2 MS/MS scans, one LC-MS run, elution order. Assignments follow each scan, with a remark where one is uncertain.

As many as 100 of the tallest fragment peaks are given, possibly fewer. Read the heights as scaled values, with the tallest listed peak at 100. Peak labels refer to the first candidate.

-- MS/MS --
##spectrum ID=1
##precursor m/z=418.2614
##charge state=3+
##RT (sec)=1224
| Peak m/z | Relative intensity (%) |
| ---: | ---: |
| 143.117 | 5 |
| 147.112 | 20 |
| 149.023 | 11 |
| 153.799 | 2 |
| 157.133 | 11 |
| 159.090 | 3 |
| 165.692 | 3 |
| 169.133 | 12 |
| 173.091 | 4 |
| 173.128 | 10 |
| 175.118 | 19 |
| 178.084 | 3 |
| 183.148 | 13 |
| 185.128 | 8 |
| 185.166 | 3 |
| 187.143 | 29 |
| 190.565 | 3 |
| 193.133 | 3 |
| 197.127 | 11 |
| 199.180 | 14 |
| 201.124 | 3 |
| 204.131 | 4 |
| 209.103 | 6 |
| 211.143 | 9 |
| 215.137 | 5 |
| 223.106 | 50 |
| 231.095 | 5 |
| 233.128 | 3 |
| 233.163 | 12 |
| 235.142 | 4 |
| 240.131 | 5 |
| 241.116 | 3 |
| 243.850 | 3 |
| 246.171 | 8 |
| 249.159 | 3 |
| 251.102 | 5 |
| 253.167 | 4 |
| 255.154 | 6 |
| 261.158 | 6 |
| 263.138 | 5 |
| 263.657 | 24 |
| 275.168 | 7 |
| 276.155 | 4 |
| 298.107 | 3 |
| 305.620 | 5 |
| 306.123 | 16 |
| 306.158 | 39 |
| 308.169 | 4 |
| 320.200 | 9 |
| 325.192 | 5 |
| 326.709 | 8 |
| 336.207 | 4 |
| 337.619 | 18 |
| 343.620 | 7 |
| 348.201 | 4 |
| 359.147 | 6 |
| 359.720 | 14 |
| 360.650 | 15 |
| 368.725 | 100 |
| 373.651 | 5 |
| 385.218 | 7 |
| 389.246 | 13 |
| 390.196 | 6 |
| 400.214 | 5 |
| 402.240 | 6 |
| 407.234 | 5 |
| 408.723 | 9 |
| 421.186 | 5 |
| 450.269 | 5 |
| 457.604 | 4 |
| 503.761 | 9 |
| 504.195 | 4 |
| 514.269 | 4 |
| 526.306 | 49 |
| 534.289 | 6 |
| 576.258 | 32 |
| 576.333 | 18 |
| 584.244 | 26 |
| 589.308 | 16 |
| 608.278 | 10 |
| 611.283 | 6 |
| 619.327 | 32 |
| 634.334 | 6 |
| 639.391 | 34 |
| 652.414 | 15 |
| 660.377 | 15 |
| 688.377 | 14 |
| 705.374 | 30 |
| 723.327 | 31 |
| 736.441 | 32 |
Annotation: no ion series assigned
Proposed peptides: unidentified
Precursor neutral mass: 1251.762 Da

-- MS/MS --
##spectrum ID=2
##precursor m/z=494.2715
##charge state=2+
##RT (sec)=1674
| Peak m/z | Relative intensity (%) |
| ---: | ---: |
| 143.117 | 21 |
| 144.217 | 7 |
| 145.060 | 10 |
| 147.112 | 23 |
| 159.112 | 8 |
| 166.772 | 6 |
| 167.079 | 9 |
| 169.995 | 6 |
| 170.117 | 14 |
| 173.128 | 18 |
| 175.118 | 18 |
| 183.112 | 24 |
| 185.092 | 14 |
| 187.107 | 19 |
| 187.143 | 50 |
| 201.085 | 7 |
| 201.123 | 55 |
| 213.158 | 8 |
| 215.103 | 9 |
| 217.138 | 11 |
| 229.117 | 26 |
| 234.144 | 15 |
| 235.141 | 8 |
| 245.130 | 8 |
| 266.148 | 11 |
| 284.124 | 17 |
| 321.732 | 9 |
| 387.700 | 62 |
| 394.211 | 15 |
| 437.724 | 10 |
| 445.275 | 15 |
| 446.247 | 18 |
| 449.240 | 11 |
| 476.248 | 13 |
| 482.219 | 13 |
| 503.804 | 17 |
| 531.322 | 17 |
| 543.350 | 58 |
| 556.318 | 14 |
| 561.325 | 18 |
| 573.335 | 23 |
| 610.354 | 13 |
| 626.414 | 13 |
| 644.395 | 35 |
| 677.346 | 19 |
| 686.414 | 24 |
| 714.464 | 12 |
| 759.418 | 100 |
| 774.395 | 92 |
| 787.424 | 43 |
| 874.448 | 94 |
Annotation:
147.11 y1
173.13 a2
183.11 b2-H2O
201.12 b2
234.14 y2
394.21 y7²⁺
437.72 y8²⁺
561.33 y5
787.42 y7
874.45 y8
Proposed peptides:
1. ISPEVLDSK	65%
2. other	35%
Precursor neutral mass: 986.528 Da

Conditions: The biological material was derived from Arabidopsis thaliana. Peptides were generated by digestion with trypsin. Note that the instrument was Q Exactive.